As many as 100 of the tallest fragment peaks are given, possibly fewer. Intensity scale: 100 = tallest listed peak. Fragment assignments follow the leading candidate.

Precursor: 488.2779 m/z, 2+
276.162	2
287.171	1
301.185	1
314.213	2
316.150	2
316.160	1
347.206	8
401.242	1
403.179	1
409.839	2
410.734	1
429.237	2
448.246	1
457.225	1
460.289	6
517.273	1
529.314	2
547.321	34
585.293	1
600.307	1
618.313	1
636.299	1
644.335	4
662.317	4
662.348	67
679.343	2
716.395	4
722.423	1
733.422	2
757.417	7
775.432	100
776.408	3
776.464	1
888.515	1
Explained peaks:
314.213,b3
316.150,internal LDS
347.206,y3
401.242,a4
429.237,b4
460.289,y4
529.314,y5-18
547.321,y5
644.335,y6-18
662.348,y6
757.417,y7-18
775.432,y7
888.515,y8
Potential peptides:
1) SILDSIATR, near certain, 99%
Mods: none
Formula: C41H74N12O15
Monoisotopic mass: 974.5397 Da
Backbone bonds with an ion: 6 of 8
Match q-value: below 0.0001
From protein: Uncharacterized protein (BruAb1_1698, Q57BG7)
Residues: 131-139
Protein's organism: Brucella abortus
Neutral mass: 974.541 Da
Residues whose order the peaks leave open: A7-R9

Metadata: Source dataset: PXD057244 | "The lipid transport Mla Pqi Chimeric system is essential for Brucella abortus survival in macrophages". Origin (species): Brucella abortus. Experimental condition: material: cell lysate; extract: Strep-tag affinity pull-down of MpcA (MagStrep XT beads). Protease for the digest: trypsin. Spectrometer: timsTOF Pro.